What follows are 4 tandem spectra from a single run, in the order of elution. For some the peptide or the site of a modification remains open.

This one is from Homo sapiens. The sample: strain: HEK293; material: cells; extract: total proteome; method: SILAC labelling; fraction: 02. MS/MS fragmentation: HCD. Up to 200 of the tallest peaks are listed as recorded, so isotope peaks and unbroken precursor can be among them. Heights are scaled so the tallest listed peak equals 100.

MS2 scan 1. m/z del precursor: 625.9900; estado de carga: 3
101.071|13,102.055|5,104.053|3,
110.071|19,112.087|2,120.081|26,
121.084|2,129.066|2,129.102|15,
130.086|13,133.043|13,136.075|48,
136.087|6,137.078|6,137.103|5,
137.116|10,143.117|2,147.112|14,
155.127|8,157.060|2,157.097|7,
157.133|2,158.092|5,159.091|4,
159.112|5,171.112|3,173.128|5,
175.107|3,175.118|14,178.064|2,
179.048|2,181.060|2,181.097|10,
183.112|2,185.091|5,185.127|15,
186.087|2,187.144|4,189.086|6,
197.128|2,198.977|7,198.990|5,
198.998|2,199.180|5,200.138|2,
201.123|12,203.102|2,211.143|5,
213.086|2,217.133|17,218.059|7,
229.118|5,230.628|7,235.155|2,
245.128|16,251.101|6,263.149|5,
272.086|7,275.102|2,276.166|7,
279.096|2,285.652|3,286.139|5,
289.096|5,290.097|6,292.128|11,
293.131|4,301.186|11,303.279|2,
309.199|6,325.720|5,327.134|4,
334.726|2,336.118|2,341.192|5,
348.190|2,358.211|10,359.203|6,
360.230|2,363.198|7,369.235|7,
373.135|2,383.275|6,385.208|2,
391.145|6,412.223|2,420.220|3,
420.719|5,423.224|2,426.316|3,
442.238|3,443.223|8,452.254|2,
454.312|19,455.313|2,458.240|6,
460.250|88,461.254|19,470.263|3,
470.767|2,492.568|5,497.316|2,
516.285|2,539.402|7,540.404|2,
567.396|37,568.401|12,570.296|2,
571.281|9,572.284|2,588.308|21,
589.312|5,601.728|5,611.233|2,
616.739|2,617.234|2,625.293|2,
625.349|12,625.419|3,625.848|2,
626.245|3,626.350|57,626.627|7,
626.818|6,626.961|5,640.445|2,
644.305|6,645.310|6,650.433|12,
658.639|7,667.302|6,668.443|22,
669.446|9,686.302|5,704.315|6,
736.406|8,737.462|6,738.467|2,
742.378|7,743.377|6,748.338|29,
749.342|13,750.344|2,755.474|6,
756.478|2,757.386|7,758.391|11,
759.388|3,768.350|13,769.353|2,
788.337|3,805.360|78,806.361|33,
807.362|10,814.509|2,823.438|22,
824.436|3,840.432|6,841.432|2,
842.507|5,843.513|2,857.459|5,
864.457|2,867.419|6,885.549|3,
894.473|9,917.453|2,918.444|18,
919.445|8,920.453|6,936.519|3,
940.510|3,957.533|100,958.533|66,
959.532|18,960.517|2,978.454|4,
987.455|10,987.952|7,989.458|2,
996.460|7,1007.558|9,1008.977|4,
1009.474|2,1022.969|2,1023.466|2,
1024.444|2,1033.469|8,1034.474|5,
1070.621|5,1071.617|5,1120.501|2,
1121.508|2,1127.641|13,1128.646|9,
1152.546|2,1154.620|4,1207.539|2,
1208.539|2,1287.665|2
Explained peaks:
- 276.166: y2 +RT
- 363.198: y3 +S
- 460.250: y4 +P
- 230.628: y4++
- 588.308: y5 +Q
- 748.338: y6 +C[Carbamidomethyl]
- 805.360: y7 +G
- 918.444: y8 +L
- 1033.469: y9 +D
- 1120.501: y10 +S
- 1207.539: y11 +S
- 383.275: b3 +RLL
- 454.312: b4 +A
- 567.396: b5 +L
- 668.443: b6 +T
- 334.726: b6++
- 755.474: b7 +S
- 842.507: b8 +S
- 957.533: b9 +D
- 1070.621: b10 +L
- 1127.641: b11 +G
- 1287.665: b12 +C[Carbamidomethyl]
- 102.055: y1-H2O
- 442.238: y4-H2O
- 443.223: y4-NH3
- 570.296: y5-H2O
- 571.281: y5-NH3
- 285.652: y5-H2O++
- 788.337: y7-NH3
- 650.433: b6-H2O
- 325.720: b6-H2O++
- 737.462: b7-H2O
- 369.235: b7-H2O++
- 940.510: b9-NH3
- 470.263: b9-H2O++
- 426.316: a4
- 539.402: a5
- 640.445: a6
- 814.509: a8
- 143.117: int LG-CO
- 157.097: int PS-CO
- 157.133: int LA-CO
- 171.112: int LG
- 185.091: int PS
- 185.127: int LA
- 189.086: int TS
- 201.123: int DL-CO
- 218.059: int GC[Carbamidomethyl]
- 229.118: int DL
- 272.086: int SSD-H2O
- 286.139: int DLG
- 289.096: int C[Carbamidomethyl]Q
- 290.097: int SSD
- 341.192: int PSR
- 391.145: int TSSD
- 101.071: immonium Q
- 112.087: immonium R-NH3
- 133.043: immonium C(cam)
- 455.313: b4 isotope
- 461.254: y4 isotope
- 470.767: b9-H2O++ isotope
- 540.404: a5 isotope
- 568.401: b5 isotope
- 572.284: y5-NH3 isotope
- 589.312: y5 isotope
- 669.446: b6 isotope
- 738.467: b7-H2O isotope
- 749.342: y6 isotope
- 750.344: y6 2nd isotope
- 756.478: b7 isotope
- 806.361: y7 isotope
- 807.362: y7 2nd isotope
- 843.513: b8 isotope
- 919.445: y8 isotope
- 920.453: y8 2nd isotope
- 958.533: b9 isotope
- 959.532: b9 2nd isotope
- 1034.474: y9 isotope
- 1071.617: b10 isotope
- 1121.508: y10 isotope
- 1128.646: b11 isotope
- 1208.539: y11 isotope
Likeliest peptide: RLLALTSSDLGC[Carbamidomethyl]QPSRT as its M+1 isotope, probability 90%
Elemental formula: C77H135N25O27S
Monoisotopic mass: 1873.9680 Da
Intensity explained: 56%
Bond coverage: 13 of 16
Protein: Transmembrane protein 192 (TMEM192, Q8IY95)

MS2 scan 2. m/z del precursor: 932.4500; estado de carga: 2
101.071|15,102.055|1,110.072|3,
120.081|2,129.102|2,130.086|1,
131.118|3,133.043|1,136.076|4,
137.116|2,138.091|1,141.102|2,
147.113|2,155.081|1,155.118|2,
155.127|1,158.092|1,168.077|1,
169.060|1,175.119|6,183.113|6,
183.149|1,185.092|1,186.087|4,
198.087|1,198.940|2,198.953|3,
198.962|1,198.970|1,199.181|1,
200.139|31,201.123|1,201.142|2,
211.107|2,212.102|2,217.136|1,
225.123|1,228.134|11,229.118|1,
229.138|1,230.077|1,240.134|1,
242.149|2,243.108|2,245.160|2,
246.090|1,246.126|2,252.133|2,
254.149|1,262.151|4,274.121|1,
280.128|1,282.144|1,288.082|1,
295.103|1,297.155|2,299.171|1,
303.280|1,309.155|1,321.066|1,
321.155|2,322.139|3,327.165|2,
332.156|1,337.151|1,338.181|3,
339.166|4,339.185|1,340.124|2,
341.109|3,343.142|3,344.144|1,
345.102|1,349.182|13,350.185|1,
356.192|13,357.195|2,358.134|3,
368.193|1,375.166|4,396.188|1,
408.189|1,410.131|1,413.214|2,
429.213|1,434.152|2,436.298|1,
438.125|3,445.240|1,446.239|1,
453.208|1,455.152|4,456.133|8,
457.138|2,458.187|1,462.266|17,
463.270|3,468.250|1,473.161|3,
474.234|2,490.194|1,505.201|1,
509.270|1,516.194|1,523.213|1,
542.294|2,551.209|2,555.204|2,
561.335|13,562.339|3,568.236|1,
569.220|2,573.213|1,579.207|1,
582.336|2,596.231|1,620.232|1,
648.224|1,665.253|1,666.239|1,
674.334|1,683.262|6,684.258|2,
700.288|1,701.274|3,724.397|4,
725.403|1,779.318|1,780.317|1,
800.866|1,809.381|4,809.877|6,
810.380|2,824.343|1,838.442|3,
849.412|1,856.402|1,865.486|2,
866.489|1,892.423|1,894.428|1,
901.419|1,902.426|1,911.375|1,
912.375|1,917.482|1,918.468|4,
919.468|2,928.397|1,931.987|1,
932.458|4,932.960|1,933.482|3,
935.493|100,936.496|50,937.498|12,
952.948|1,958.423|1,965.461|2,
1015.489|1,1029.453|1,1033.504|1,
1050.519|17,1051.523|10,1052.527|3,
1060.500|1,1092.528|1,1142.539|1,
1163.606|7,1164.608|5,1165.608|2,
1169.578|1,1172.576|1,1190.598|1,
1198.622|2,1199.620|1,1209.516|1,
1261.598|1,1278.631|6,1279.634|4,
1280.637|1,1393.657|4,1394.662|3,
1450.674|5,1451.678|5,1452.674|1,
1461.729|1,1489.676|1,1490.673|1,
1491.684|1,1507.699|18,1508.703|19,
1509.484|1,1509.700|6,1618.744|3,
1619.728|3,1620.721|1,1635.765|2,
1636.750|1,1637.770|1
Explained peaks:
- 175.119: y1 +R
- 262.151: y2 +S
- 349.182: y3 +S
- 462.266: y4 +L
- 561.335: y5 +V
- 724.397: y6 +Y
- 838.442: y7 +N
- 935.493: y8 +P
- 468.250: y8++
- 1050.519: y9 +D
- 1163.606: y10 +L
- 1278.631: y11 +D
- 1393.657: y12 +D
- 1450.674: y13 +G
- 1507.699: y14 +G
- 229.118: b2 +N[Deamidated]L
- 158.092: y1-NH3
- 332.156: y3-NH3
- 445.240: y4-NH3
- 917.482: y8-H2O
- 918.468: y8-NH3
- 1261.598: y11-NH3
- 1489.676: y14-H2O
- 1490.673: y14-NH3
- 211.107: b2-H2O
- 201.123: a2
- 932.458: p++
- 212.102: int PN
- 230.077: int GGD
- 288.082: int GDD
- 344.144: int DDL
- 345.102: int GGDD
- 375.166: int PNY
- 474.234: int PNYV
- 490.194: int DPNY
- 136.076: immonium Y
- 350.185: y3 isotope
- 463.270: y4 isotope
- 562.339: y5 isotope
- 725.403: y6 isotope
- 919.468: y8-NH3 isotope
- 932.960: p++ isotope
- 936.496: y8 isotope
- 937.498: y8 2nd isotope
- 1051.523: y9 isotope
- 1052.527: y9 2nd isotope
- 1164.608: y10 isotope
- 1165.608: y10 2nd isotope
- 1279.634: y11 isotope
- 1280.637: y11 2nd isotope
- 1394.662: y12 isotope
- 1451.678: y13 isotope
- 1452.674: y13 2nd isotope
- 1491.684: y14-NH3 isotope
- 1508.703: y14 isotope
- 1509.700: y14 2nd isotope
Likeliest peptide: N[Deamidated]LKGGDDLDPNYVLSSR, probability 75%; else NLKGGDDLDPNYVLSSR as its M+1 isotope, probability 15%
Protein: Creatine kinase M-type (CKM, P06732)

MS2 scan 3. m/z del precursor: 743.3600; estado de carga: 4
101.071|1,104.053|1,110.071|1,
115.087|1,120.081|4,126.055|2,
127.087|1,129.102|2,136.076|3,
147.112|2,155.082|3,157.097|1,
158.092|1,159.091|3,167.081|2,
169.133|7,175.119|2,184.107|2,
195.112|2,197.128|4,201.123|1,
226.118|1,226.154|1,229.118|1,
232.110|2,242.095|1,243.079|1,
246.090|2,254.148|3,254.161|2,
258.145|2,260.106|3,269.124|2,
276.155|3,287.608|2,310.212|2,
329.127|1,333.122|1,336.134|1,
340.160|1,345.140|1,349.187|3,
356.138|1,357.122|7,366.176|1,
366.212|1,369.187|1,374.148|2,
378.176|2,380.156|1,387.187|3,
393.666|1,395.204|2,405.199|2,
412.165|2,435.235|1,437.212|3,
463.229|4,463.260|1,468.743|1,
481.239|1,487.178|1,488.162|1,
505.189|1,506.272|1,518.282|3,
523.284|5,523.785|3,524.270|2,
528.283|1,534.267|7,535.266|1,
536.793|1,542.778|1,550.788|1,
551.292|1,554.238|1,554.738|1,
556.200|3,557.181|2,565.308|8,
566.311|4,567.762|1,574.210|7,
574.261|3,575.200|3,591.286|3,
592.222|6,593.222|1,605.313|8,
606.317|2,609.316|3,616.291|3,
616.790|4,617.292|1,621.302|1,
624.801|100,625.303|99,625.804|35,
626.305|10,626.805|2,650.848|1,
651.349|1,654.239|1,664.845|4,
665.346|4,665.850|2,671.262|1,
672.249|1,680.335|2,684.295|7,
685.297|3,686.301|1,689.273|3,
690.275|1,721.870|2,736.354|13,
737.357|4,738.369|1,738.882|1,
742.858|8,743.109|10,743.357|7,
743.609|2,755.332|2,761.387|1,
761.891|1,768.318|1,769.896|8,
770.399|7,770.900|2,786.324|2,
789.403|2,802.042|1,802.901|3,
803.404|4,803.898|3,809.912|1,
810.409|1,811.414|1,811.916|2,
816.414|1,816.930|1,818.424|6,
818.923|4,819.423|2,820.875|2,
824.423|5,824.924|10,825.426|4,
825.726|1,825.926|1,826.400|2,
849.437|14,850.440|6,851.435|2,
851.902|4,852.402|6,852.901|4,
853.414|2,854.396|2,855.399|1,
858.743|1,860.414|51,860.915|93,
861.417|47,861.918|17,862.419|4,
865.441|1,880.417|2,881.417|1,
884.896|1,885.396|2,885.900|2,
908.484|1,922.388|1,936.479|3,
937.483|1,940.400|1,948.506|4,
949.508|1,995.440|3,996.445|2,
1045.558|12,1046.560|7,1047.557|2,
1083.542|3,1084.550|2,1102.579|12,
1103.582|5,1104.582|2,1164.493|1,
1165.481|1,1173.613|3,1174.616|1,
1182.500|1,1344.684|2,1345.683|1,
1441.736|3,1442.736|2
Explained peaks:
- 147.112: y1 +K
- 276.155: y2 +E
- 405.199: y3 +E
- 518.282: y4 +I
- 605.313: y5 +S
- 736.354: y6 +M
- 849.437: y7 +I
- 948.506: y8 +V
- 1045.558: y9 +P
- 523.284: y9++
- 1102.579: y10 +G
- 1173.613: y11 +A
- 1344.684: y13 +GN
- 1441.736: y14 +P
- 769.896: y15++ +P
- 818.424: y16++ +P
- 129.102: y1-H2O
- 258.145: y2-H2O
- 387.187: y3-H2O
- 761.387: y15-NH3++
- 809.912: y16-NH3++
- 101.071: a1
- 743.357: p++++
- 104.053: immonium M
- 523.785: y9++ isotope
- 606.317: y5 isotope
- 737.357: y6 isotope
- 743.609: p++++ isotope
- 761.891: y15-NH3++ isotope
- 770.399: y15++ isotope
- 770.900: y15++ 2nd isotope
- 810.409: y16-NH3++ isotope
- 818.923: y16++ isotope
- 819.423: y16++ 2nd isotope
- 850.440: y7 isotope
- 949.508: y8 isotope
- 1046.560: y9 isotope
- 1047.557: y9 2nd isotope
- 1103.582: y10 isotope
- 1104.582: y10 2nd isotope
- 1174.616: y11 isotope
- 1345.683: y13 isotope
- 1442.736: y14 isotope
Likeliest peptide: QNEVEKQMNM[Oxidation]SPPPGNAGPVIMSIEEK, probability 50%; else QNEVEKQM[Oxidation]NMSPPPGNAGPVIMSIEEK, probability 40%
Protein: Polyadenylate-binding protein 2 (PABPN1, Q86U42)

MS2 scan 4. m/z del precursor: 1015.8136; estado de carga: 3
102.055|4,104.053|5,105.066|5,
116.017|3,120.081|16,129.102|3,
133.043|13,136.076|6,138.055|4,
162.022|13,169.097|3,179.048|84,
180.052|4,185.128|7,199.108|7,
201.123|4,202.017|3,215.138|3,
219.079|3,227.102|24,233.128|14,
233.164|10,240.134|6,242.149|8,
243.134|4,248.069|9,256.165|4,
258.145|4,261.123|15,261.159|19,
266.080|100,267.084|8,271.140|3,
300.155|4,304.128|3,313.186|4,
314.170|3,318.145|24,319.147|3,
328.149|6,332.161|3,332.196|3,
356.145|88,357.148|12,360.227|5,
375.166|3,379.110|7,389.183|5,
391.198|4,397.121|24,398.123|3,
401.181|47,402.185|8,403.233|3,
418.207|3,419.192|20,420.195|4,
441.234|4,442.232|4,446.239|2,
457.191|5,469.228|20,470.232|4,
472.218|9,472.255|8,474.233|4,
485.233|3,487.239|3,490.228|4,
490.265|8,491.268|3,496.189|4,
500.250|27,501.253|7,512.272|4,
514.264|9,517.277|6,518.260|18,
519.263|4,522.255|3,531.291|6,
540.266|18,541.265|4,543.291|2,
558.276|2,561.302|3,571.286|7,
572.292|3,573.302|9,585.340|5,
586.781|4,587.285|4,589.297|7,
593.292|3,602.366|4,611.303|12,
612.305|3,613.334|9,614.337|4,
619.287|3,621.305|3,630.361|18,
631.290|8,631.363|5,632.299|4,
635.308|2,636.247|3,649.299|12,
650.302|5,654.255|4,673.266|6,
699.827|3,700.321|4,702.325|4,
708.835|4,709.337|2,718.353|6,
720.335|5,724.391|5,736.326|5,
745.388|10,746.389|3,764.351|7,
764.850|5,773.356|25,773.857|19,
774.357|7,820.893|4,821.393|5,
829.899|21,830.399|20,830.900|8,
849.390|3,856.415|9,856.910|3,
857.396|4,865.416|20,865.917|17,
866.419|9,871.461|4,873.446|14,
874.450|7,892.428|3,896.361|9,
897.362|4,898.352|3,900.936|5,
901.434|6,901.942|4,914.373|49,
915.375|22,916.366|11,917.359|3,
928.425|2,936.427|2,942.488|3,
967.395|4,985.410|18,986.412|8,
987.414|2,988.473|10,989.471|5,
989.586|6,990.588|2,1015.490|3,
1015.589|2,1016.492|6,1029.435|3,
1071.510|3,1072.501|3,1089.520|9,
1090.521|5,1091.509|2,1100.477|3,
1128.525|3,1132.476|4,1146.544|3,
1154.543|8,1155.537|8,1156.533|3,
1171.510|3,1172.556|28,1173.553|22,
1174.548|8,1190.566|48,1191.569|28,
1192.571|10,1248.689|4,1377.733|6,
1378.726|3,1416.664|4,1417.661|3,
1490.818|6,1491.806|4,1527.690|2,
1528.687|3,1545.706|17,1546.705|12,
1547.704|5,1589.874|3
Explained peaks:
- 179.048: y1 +C[Carbamidomethyl]
- 266.080: y2 +S
- 397.121: y3 +M
- 496.189: y4 +V
- 654.255: y6 +GT
- 914.373: y8 +PY
- 985.410: y9 +A
- 1132.476: y10 +F
- 261.159: b2 +IF
- 360.227: b3 +V
- 531.291: b5 +GN
- 630.361: b6 +V
- 745.388: b7 +D
- 873.446: b9 +GA
- 988.473: b10 +D
- 1089.520: b11 +T
- 1190.566: b12 +T
- 1416.664: b14 +PE
- 1545.706: b15 +E
- 248.069: y2-H2O
- 379.110: y3-H2O
- 636.247: y6-H2O
- 896.361: y8-H2O
- 967.395: y9-H2O
- 514.264: b5-NH3
- 613.334: b6-NH3
- 856.415: b9-NH3
- 1071.510: b11-H2O
- 1072.501: b11-NH3
- 1172.556: b12-H2O
- 1527.690: b15-H2O
- 1528.687: b15-NH3
- 233.164: a2
- 602.366: a6
- 169.097: int AP
- 185.128: int LA
- 199.108: int TP
- 201.123: int TV
- 215.138: int EL-CO
- 219.079: int MS
- 227.102: int PE
- 233.128: int PY-CO
- 240.134: int GTV-H2O
- 243.134: int EL
- 256.165: int LAA
- 258.145: int GTV
- 261.123: int PY
- 271.140: int VGN
- 300.155: int TTP
- 314.170: int ELA
- 318.145: int PYG
- 328.149: int TPE
- 332.161: int APY
- 332.196: int ALF
- 356.145: int PEE
- 389.183: int APYG
- 403.233: int AALF
- 418.207: int FVGN
- 419.192: int PYGT
- 457.191: int TPEE
- 469.228: int PEEL
- 518.260: int PYGTV
- 540.266: int PEELA
- 611.303: int PEELAA
- 649.299: int PYGTVM
- 102.055: immonium E
- 104.053: immonium M
- 120.081: immonium F
- 133.043: immonium C(cam)
- 136.076: immonium Y
- 180.052: y1 isotope
- 267.084: y2 isotope
- 319.147: int PYG isotope
- 357.148: int PEE isotope
- 398.123: y3 isotope
- 420.195: int PYGT isotope
- 470.232: int PEEL isotope
- 519.263: int PYGTV isotope
- 541.265: int PEELA isotope
- 612.305: int PEELAA isotope
- 614.337: b6-NH3 isotope
- 631.363: b6 isotope
- 650.302: int PYGTVM isotope
- 746.389: b7 isotope
- 874.450: b9 isotope
- 897.362: y8-H2O isotope
- 915.375: y8 isotope
- 986.412: y9 isotope
- 987.414: y9 2nd isotope
- 989.471: b10 isotope
- 1090.521: b11 isotope
- 1173.553: b12-H2O isotope
- 1174.548: b12-H2O 2nd isotope
- 1191.569: b12 isotope
- 1192.571: b12 2nd isotope
- 1417.661: b14 isotope
- 1546.705: b15 isotope
- 1547.704: b15 2nd isotope
Likeliest peptide: IFVGNVDGADTTPEELAALFAPYGTVMSC[Carbamidomethyl], probability 99%
Elemental formula: C135H205N31O45S2
Monoisotopic mass: 3044.4147 Da
Intensity explained: 65%
Bond coverage: 19 of 28
Protein: RNA-binding protein 14 (RBM14, Q96PK6)